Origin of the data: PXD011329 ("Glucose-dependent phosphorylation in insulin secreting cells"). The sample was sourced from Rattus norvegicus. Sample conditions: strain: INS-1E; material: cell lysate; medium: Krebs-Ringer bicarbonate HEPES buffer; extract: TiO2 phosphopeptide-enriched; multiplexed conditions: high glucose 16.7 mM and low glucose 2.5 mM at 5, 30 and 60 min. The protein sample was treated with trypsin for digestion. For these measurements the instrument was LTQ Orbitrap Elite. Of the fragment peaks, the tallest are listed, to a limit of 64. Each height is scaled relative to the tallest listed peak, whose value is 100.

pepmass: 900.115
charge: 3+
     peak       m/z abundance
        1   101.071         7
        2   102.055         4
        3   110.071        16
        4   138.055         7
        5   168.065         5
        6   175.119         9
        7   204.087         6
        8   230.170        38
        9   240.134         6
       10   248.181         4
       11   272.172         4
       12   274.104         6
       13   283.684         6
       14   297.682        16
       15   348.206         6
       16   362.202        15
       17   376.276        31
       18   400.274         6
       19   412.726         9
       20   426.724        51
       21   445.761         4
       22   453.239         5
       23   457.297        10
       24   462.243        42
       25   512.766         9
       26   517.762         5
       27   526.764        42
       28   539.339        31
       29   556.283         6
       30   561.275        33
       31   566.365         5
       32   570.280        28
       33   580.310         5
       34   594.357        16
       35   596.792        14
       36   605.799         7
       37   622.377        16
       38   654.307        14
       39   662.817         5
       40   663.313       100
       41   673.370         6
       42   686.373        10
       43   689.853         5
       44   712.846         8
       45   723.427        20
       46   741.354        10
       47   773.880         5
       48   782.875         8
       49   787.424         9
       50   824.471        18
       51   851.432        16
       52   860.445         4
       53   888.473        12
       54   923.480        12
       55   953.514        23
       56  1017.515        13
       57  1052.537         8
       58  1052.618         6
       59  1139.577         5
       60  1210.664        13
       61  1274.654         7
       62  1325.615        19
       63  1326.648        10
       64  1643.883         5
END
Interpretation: (tmt)-GLGHEEAESADVGTVETTM(ox)YK(tmt)
Certainty: high
Modifications: a TMT 6/10/11-plex tag on the N-terminus, oxidation on M19 and a TMT 6/10/11-plex tag on K21
Molecular formula: C109[13C]8H186N26[15N]2O42S
Cleavages seen: 18 of 20
Protein match: Interferon gamma inducible protein, isoform CRA_a (Ifi47, A6HDU9)
Protein positions: 108-128
Observed mass: 2697.323 Da
Order taken from the database: G1-L2, T14-V15
Fragment assignments:
m/z 376.276: y1
m/z 539.339: y2
m/z 686.373: y3
m/z 787.424: y4
m/z 888.473: y5
m/z 1017.515: y6
m/z 1274.654: y9
m/z 400.274: b2
m/z 457.297: b3
m/z 594.357: b4
m/z 297.682: b4++
m/z 362.202: b5++
m/z 426.724: b6++
m/z 923.480: b7
m/z 462.243: b7++
m/z 526.764: b8++
m/z 570.280: b9++
m/z 605.799: b10++
m/z 1325.615: b11
m/z 663.313: b11++
m/z 712.846: b12++
m/z 741.354: b13++
m/z 622.377: y3-CH4SO
m/z 723.427: y4-CH4SO
m/z 824.471: y5-CH4SO
m/z 953.514: y6-CH4SO
m/z 453.239: b7-H2O++
m/z 517.762: b8-H2O++
m/z 561.275: b9-H2O++
m/z 596.792: b10-H2O++
m/z 654.307: b11-H2O++
m/z 782.875: b14-H2O++
m/z 566.365: a4
m/z 274.104: internal SAD
m/z 102.055: imm(E)
m/z 110.071: imm(H)
m/z 230.170: intact tag